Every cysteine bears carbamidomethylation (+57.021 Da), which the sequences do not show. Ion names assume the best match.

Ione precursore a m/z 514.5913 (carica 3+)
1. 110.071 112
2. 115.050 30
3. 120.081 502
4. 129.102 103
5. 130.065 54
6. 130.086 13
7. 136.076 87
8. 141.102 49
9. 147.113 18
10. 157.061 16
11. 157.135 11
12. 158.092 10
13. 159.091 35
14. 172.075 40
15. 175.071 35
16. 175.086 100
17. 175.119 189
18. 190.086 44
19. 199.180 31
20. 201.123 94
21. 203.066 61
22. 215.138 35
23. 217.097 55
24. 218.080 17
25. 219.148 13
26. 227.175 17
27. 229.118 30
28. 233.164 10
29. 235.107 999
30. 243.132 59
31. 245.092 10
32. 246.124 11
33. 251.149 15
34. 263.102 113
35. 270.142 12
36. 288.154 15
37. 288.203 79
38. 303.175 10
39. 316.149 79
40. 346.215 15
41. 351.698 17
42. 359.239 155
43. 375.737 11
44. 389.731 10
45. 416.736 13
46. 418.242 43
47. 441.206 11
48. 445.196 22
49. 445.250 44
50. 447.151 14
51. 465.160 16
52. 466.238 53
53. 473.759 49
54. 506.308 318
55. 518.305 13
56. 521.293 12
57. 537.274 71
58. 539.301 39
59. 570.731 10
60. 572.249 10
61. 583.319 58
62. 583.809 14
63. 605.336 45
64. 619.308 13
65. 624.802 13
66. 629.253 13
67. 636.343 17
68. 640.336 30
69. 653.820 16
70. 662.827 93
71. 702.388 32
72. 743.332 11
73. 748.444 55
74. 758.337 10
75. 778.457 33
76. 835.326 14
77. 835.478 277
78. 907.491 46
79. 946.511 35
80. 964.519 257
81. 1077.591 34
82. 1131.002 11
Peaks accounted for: {"y1": 175.119, "y2": 288.203, "y3": 359.239, "y4": 506.308, "y5": 748.444, "y6": 835.478, "y6++": 418.242, "y7": 964.519, "y8++": 539.301, "y10++": 640.336, "b2": 263.102, "b4": 465.160, "y1-NH3": 158.092, "y7-H2O": 946.511, "y7-H2O++": 473.759, "b2-H2O": 245.092, "b4-H2O": 447.151, "a2": 235.107, "int. SD-CO": 175.071, "int. DI-CO": 201.123, "int. SD": 203.066, "int. IE-CO": 215.138, "int. DI": 229.118, "int. IE": 243.132, "int. SDI": 316.149, "imm(F)": 120.081}
Peptide call: DFSDIESK[+114.0429]FALR (confidence 0.99)
PTMs: a diglycine remnant of ubiquitin on K8; Formula: C68H104N18O23; Precursor error: -0.1 ppm; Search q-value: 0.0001; Organism: Mus musculus; Observed mass: 1540.752 Da; Residues whose order the peaks leave open: D1-F2, S3-D4

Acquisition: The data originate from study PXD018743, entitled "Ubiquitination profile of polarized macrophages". Organism(s): Mus musculus. The study profiles protein ubiquitination in mouse macrophages polarized by different stimuli. Macrophages treated with PBS (control), LPS (pro-inflammatory) or IL-4 (alternative stimulation) were subjected to ubiquitin-remnant (K-ε-GG) peptide enrichment and label-free LC-MS/MS, one run per condition. Conditions of this sample: material: macrophages; treatment: lipopolysaccharide; extract: K-ε-GG ubiquitin remnant peptide enrichment. The proteins had been digested by trypsin. Instrument: Q Exactive (fragmentation by HCD).